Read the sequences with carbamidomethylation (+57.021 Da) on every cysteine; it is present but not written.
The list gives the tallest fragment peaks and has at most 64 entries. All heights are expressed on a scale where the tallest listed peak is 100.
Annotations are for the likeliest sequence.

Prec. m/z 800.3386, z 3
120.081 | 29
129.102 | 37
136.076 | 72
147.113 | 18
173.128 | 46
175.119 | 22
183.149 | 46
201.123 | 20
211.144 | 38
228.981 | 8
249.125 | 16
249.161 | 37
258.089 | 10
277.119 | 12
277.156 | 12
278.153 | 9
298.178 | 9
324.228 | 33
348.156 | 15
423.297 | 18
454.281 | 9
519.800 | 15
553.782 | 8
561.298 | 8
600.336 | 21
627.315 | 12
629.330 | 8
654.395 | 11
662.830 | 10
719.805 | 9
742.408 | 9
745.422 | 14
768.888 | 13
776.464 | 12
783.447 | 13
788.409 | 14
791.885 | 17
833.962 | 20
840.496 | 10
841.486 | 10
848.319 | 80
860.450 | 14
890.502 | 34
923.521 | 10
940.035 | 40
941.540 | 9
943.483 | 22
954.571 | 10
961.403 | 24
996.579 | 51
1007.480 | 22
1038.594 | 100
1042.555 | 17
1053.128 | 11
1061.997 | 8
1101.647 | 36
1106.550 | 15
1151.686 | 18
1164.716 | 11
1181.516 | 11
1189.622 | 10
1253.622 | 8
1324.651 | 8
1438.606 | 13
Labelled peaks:
120.081: Imm-F
129.102: y1-H2O
136.076: Imm-Y
147.113: y1
278.153: y2
719.805: y11 2+
848.319: b7
961.403: b8
1181.516: y9
1438.606: y11
Hits: {"TREDCADIPCSDYYFLDMK": "90%"}
Mods: only the fixed ones; Elemental formula: C102H151N25O36S3; Cleavages seen: 5 of 18; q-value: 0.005; Observed mass: 2397.994 Da

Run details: Experimental condition: organism: Metallosphaera javensis and Candidatus Micrarchaeota ARM-1; material: whole cells; treatment: co-culture with symbiont ARM-1. Protease for the digest: trypsin. Setup: Orbitrap Exploris 480, HCD.